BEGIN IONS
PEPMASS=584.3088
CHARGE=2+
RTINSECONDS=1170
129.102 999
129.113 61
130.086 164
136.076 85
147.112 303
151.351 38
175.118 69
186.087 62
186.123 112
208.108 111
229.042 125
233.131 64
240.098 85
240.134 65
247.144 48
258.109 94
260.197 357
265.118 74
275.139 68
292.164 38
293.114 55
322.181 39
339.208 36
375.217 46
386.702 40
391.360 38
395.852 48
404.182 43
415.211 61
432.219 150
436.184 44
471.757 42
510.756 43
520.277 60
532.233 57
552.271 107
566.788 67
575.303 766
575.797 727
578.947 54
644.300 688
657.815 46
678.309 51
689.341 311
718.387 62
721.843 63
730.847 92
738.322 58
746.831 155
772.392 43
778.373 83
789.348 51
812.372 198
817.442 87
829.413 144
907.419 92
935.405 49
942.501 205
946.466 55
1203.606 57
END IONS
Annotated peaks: y1+ 175.118 | y3+ 432.219 | y5+ 644.300 | y6+ 772.392 | y6++ 386.702 | y7+ 829.413 | y7++ 415.211 | y8+ 942.501 | y8++ 471.757 | y9++ 520.277 | b3+ 339.208 | b2-H2O+ 208.108 | b3-NH3+ 322.181 | b7-H2O+ 718.387 | precursor-H2O++ 575.303 | precursor-NH3++ 575.797 | imm(R) 129.113
Possible identities: {"QPLGKPDQER": "99%"}
Elemental formula: C49H82N16O17
Monoisotopic mass: 1166.6044 Da
Mass error: -1.1 ppm
Share of listed intensity explained: 41%
Backbone bonds with an ion: 7 of 9
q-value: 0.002
Protein: Protein bassoon (BSN, Q9UPA5)
Residues: 256-265
Species: Homo sapiens
Precursor neutral mass: 1166.603 Da
Order not fixed by the main ion series: P6-D7, Q8-E9
Probable co-eluting peptide: KYEQEQEKGQEDLK, charge 3, m/z 584.62; its peaks: y1+ 147.112 | y2+ 260.197 | b2+ 292.164 | b5+ 678.309 | y6+ 689.341 | y7+ 817.442 | b7+ 935.405

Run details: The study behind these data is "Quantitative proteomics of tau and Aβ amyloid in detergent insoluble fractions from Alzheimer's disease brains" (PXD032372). The analysed material came from Homo sapiens. The sample: material: frontal cortex; clinical group: Alzheimer's disease. Enzymatic digestion was performed using trypsin. The spectra come from Orbitrap Eclipse, and fragmentation was by HCD.